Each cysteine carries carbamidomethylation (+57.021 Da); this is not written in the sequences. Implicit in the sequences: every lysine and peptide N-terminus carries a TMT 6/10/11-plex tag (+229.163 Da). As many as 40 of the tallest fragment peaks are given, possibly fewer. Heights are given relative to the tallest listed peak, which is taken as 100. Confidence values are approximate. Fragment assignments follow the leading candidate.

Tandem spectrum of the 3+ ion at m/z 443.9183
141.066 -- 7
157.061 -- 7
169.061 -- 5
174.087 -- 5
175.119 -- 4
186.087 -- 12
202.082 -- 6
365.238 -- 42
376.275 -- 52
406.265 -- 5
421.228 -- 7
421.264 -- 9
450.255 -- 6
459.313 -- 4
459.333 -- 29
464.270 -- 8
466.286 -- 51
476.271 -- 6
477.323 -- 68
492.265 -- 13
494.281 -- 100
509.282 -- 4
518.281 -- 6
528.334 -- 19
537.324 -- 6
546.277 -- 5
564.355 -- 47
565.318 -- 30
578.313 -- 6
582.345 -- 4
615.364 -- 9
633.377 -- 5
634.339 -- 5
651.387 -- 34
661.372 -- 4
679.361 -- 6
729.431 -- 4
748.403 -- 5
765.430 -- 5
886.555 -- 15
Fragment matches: y1 (376.275) | y2 (477.323) | b2 (494.281) | y2-H2O (459.313) | b2-H2O (476.271) | a2 (466.286) | int. SN-CO (174.087) | int. SN (202.082)
Interpretation: TYSNSATK [good, 90%]
Explained intensity: 44%; Protein match: Ribosome hibernation promotion factor (hpf, Q99VM3); Location: 46-53; Organism: Staphylococcus aureus; Precursor neutral mass: 1328.733 Da; Order taken from the database: T1-Y2, S3-A6

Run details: The sample material stems from Staphylococcus aureus. The sample: tmt mix: ticagrelor doses and temperatures (2D thermal proteome profiling). Enzyme used for proteolysis: trypsin. Analysis was carried out on Q Exactive.